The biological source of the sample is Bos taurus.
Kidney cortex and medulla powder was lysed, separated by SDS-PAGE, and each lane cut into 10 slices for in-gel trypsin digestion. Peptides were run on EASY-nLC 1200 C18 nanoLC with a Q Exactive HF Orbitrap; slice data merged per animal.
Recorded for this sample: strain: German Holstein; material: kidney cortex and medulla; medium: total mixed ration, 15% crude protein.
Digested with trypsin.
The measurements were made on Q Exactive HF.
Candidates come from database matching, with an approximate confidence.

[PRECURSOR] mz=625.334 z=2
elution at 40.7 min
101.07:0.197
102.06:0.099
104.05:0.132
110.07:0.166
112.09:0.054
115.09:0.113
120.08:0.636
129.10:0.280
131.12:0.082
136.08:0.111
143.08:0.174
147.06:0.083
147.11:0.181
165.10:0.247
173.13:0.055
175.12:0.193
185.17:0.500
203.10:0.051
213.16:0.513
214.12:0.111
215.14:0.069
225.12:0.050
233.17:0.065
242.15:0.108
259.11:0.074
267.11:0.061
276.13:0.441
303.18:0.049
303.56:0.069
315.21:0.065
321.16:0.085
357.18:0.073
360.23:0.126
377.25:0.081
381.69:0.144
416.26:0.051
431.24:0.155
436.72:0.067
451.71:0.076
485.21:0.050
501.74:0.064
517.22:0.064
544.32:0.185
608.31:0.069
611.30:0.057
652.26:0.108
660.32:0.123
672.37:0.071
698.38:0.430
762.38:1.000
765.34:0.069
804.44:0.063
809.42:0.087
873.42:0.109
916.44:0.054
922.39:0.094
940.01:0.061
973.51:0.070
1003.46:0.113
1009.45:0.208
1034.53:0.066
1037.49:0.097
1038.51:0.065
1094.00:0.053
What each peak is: 147.11: y1 +K, 608.31: y5, 762.38: y7 +PG, 381.69: y7++, 1037.49: y9 +FQ, 213.16: b2 +VL, 360.23: b3 +F, 129.10: y1-H2O, 698.38: y7-CH4SO, 873.42: y8-NH3, 436.72: y8-H2O++, 973.51: y9-CH4SO, 185.17: a2, 101.07: Imm-Q, 104.05: Imm-M, 120.08: Imm-F
Peptide call: VLFQPGSM[Oxidation]QVK
Match confidence: 0.99
Modifications: oxidation on M8
Formula: C56H92N14O16S
Monoisotopic mass: 1248.6536 Da
Intensity explained: 49%
Backbone bonds with an ion: 5 of 10
Organism: Bos taurus
Neutral mass: 1248.653 Da